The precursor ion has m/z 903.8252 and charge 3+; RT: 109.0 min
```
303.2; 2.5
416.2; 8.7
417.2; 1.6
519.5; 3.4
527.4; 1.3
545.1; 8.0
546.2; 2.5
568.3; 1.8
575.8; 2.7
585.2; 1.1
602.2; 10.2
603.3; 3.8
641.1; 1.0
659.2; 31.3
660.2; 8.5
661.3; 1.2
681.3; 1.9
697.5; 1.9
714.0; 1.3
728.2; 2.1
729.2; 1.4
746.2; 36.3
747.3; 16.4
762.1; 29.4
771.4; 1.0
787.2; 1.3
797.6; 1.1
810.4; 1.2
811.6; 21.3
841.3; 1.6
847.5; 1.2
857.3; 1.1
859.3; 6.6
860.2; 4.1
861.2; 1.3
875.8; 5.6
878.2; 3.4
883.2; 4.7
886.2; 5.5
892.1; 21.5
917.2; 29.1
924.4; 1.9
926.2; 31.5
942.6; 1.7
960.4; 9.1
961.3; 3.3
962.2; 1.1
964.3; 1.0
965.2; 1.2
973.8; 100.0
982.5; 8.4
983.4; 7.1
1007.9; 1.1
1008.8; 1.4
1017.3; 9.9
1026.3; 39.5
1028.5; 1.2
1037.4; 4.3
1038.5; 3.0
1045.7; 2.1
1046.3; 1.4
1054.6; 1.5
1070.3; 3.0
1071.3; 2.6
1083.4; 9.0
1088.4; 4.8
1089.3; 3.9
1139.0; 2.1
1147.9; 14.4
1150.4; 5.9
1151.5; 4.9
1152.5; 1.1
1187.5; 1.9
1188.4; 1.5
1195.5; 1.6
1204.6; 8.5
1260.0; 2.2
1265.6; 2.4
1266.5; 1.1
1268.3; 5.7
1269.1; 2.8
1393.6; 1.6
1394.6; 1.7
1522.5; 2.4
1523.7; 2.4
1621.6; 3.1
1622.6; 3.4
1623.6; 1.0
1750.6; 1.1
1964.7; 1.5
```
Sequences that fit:
* (tmt)-PLQIENIIDQEVQTLSGGELQR [confident, 99%]
Modified residues: a TMT 6/10/11-plex tag on the N-terminus | Chemical formula: C114[13C]4H198N31[15N]O40 | Theoretical neutral mass: 2708.4548 Da | Source protein: ATP-binding cassette sub-family E member 1 (Abce1, P61222) | Residues: 448-469 | Species: Mus musculus | Measured neutral mass: 2708.454 Da
Peak identities:
303.2	y2
416.2	y3
417.2	y3 M+1
545.1	y4
546.2	y4 M+1
568.3	b3
575.8	b8++
602.2	y5
603.3	y5 M+1
659.2	y6
660.2	y6 M+1
728.2	y7-H2O
746.2	y7
747.3	y7 M+1
762.1	b11++
811.6	b12++
859.3	y8
860.2	y8 M+1
917.2	b14-H2O++ or b14-NH3++
926.2	b14++
960.4	y9
961.3	y9 M+1
973.8	b15-H2O++
982.5	b15++
1026.3	b16++
1037.4	b7
1038.5	b7 M+1
1083.4	b18++
1088.4	y10
1089.3	y10 M+1
1147.9	b19++
1150.4	b8
1151.5	b8 M+1
1204.6	b20++
1265.6	b9
1266.5	b9 M+1
1268.3	b21++
1621.6	b12
1622.6	b12 M+1

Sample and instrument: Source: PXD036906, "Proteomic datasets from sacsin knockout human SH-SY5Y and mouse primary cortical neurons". The sample material stems from Mus musculus. The sample was digested using trypsin. Fragmentation | CID. Fragment tolerance: 0.5 m/z.